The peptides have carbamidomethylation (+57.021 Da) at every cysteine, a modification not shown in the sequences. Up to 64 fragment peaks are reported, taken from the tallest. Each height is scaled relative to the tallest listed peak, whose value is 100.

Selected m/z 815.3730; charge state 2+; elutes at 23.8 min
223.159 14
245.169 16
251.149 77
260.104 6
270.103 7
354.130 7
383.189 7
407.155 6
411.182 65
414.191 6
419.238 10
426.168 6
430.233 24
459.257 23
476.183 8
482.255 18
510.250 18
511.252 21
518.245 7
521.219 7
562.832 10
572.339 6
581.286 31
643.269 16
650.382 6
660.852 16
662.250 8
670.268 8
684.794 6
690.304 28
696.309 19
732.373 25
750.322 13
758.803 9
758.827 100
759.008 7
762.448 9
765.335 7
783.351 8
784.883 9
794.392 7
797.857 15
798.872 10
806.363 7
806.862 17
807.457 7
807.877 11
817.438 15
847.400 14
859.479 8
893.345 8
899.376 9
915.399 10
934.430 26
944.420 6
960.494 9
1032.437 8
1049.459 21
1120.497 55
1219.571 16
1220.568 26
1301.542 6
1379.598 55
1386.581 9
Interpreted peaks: 223.159 = a2; 251.149 = b2; 383.189 = a3; 411.182 = b3; 459.257 = y4; 476.183 = int(SDCL); 482.255 = a4; 510.250 = b4; 572.339 = y5; 581.286 = b5; 643.269 = b11++; 684.794 = b12-H2O++; 690.304 = y12++; 696.309 = b6; 732.373 = y6; 750.322 = y13-NH3++; 758.827 = y13++; 765.335 = b7-H2O; 783.351 = b7; 806.363 = prec-H2O++; 806.862 = prec-NH3++; 847.400 = y7; 934.430 = y8; 1032.437 = y9-NH3; 1049.459 = y9; 1120.497 = y10; 1219.571 = y11; 1379.598 = y12; 1386.581 = b12
First choice: IHCVADSDCLNTPK
Certainty: almost certain
Could also be: none found
Theoretical neutral mass: 1628.7287 Da | Precursor error: +1.7 ppm | Intensity explained: 67% | Backbone bonds with an ion: 12 of 13 | Observed mass: 1628.731 Da | Order not shown by the fragments: P13-K14

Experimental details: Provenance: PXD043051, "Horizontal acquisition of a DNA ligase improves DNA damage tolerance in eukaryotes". Species: Adineta vaga. Sample conditions: material: whole animal soluble protein extract. Proteolysis was carried out with trypsin. Analysis was carried out on timsTOF Pro.